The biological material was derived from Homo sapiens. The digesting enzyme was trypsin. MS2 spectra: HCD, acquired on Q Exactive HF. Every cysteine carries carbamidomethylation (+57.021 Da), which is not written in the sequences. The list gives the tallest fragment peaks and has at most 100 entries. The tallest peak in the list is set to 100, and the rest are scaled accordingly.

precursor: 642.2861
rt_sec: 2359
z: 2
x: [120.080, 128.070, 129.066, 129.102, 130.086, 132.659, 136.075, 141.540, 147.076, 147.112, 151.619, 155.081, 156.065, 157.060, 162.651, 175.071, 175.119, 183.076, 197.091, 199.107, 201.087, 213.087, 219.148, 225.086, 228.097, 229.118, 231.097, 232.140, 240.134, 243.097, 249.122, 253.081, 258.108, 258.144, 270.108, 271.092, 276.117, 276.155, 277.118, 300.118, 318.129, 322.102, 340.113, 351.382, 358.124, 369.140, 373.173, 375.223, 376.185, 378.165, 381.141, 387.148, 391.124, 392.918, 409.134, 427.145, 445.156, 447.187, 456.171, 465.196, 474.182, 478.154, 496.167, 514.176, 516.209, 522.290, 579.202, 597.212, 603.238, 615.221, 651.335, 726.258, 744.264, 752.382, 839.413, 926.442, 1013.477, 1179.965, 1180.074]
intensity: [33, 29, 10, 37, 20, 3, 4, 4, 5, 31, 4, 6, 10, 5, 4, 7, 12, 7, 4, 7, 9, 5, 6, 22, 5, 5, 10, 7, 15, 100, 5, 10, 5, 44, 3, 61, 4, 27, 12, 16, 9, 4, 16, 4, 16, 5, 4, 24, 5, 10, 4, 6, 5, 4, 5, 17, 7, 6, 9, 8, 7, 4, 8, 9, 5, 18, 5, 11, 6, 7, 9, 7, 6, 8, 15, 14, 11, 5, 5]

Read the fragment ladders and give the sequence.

A neutral mass of 1282.558 Da follows from the precursor at m/z 642.2861 with charge 2+.

y ions: C-terminus first, starting mass water plus a proton (19.018):
y1 147.112: +128.094 = K
y2 276.155: +129.043 = E
y3 375.223: +99.068 = V
y4 522.290: +147.067 = F
y5 651.335: +129.045 = E
y6 752.382: +101.047 = T
y7 839.413: +87.031 = S
y8 926.442: +87.029 = S
y9 1013.477: +87.035 = S
The whole peptide (MH+) lies 270.09 above the last y ion, matching residues left unassigned

We read the b series from the N-terminus, starting from a proton (1.007):
b1 156.065: +155.058 = E with the terminal +26.02
b2 271.092: +115.027 = D
b3 358.124: +87.032 = S
b4 445.156: +87.032 = S

The matching peptide is (+26.02)-EDSSSTEFVEK; 1282.556 Da is its calculated mass.

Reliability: good, 90%
Annotated peaks: y1 at 147.11; y2 at 276.16; y3 at 375.22; y4 at 522.29; y5 at 651.34; y6 at 752.38; y7 at 839.41; y8 at 926.44; y9 at 1013.48; b1 at 156.07; b2 at 271.09; b3 at 358.12; b4 at 445.16; y1-H2O at 129.10; y1-NH3 at 130.09; y2-H2O at 258.14; b2-H2O at 253.08; b3-H2O at 340.11; b4-H2O at 427.15; b5-H2O at 514.18; b6-H2O at 615.22; b7-H2O at 744.26; a1 at 128.07; a2 at 243.10; internal-SS-CO at 147.08; internal-SS-H2O at 157.06; internal-SS at 175.07; internal-TE-H2O at 213.09; internal-VE at 229.12; internal-TE at 231.10; internal-EF-CO at 249.12; internal-SST-H2O at 258.11; internal-SST at 276.12; internal-EF at 277.12; internal-STE-H2O at 300.12; internal-STE at 318.13; internal-EFV at 376.19; internal-TEF at 378.17; internal-STEF at 465.20; Imm-F at 120.08